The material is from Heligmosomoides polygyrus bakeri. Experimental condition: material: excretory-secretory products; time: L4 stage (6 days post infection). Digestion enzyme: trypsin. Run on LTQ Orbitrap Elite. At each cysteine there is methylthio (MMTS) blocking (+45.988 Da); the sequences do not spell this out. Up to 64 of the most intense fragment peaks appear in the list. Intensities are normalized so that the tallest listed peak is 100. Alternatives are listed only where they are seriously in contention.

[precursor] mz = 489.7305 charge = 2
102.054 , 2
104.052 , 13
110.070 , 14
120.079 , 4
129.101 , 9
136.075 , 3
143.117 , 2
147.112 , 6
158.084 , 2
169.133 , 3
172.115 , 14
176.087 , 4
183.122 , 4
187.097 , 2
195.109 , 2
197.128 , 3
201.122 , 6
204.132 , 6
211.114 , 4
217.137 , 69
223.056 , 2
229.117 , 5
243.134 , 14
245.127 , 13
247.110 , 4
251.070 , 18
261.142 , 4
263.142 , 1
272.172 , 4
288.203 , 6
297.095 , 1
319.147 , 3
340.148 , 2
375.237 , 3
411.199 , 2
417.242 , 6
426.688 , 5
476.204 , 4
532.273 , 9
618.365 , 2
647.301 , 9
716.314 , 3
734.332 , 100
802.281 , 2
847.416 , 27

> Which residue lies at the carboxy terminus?
R, arginine.

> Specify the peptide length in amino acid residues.
8 amino acid residues.

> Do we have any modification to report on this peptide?
Nope.

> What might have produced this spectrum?
#1 MLSDDELR | 0.99

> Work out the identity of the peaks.
102.054: imm E
104.052: imm M
201.122: internal LS
217.137: a2
243.134: internal EL
288.203: y2
417.242: y3
532.273: y4
647.301: y5
716.314: y6-H2O
734.332: y6
847.416: y7

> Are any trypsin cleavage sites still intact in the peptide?
The peptide contains none.

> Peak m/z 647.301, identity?
m/z 647.301, ion y5, the last 5 residues (DDELR), charge 1+.